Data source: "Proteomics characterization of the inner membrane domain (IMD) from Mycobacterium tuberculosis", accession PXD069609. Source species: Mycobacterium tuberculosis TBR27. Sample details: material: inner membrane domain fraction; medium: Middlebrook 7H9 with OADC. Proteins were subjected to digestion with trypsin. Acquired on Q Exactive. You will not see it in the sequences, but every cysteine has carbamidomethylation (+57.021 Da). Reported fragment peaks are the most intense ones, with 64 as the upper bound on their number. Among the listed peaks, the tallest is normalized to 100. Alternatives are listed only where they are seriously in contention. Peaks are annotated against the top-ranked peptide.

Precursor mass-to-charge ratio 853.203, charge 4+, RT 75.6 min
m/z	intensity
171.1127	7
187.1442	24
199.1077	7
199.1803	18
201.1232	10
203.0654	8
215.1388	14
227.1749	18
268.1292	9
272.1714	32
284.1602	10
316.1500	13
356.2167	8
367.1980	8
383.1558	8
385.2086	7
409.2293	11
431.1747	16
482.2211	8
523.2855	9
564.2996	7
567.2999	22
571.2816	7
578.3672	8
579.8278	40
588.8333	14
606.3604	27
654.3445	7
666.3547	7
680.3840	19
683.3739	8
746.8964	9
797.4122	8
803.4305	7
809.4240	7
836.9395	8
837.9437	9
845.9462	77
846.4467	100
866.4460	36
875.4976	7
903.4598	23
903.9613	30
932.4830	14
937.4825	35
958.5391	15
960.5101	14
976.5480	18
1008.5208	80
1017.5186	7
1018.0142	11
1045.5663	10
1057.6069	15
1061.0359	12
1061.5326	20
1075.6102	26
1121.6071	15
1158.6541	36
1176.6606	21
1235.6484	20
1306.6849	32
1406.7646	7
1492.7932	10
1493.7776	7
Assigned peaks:
| m/z | ion |
|---|---|
| 272.17 | y2 +PR |
| 409.23 | y3 +H |
| 567.30 | y5 +GT |
| 680.38 | y6 +L |
| 809.42 | y7 +E |
| 866.45 | y8 +G |
| 937.48 | y9 +A |
| 1008.52 | y10 +A |
| 1121.61 | y11 +I |
| 1235.65 | y12 +N |
| 1306.68 | y13 +A |
| 1492.79 | y15 +SV |
| 746.90 | y15++ |
| 797.41 | y16++ +T |
| 845.95 | y17++ +P |
| 564.30 | y17+++ |
| 903.46 | y18++ +D |
| 1017.52 | y20++ +DL |
| 1061.04 | y21++ +S |
| 227.17 | b2 +IL |
| 356.22 | b3 +E |
| 606.36 | b5 +LH |
| 875.50 | b8 +PTA |
| 976.55 | b9 +T |
| 1075.61 | b10 +V |
| 1176.66 | b11 +T |
| 588.83 | b11++ |
| 836.94 | y17-H2O++ |
| 958.54 | b9-H2O |
| 1057.61 | b10-H2O |
| 1158.65 | b11-H2O |
| 579.83 | b11-H2O++ |
| 199.18 | a2 |
| 578.37 | a5 |
| 171.11 | int(VA) |
| 187.14 | int(TI-CO) |
| 199.11 | int(PT) |
| 201.12 | int(TV) |
| 203.07 | int(SD) |
| 215.14 | int(TI) |
| 316.15 | int(ISD) |
| 385.21 | int(PTSV) |
| 431.17 | int(SDLD) |
| 846.45 | y17++ M+1 |
| 903.96 | y18++ M+1 |
| 1018.01 | y20++ M+1 |
| 1061.53 | y21++ M+1 |
| 1493.78 | y15 M+1 |
Call: ILELHPTATVTISDLDPTSVANIAAGELGTHPR
ID confidence: near certain, 99%
Mods: none; Explained intensity: 88%; Measured neutral mass: 3408.783 Da